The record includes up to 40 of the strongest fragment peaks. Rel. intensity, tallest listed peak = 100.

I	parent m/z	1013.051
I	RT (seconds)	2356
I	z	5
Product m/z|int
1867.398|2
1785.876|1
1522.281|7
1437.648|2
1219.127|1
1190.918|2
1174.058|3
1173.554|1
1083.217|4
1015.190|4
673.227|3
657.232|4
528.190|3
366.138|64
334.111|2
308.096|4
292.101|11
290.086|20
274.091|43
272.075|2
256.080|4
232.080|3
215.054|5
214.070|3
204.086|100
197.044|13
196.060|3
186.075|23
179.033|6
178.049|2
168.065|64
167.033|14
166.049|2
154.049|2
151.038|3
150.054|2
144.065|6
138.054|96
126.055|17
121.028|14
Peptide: unassigned
Precursor neutral mass: 5060.219 Da

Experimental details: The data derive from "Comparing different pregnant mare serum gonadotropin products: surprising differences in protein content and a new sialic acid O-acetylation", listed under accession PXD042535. The biological material was derived from Equus caballus. Protease for the digest: trypsin. Spectrometer: Q Exactive.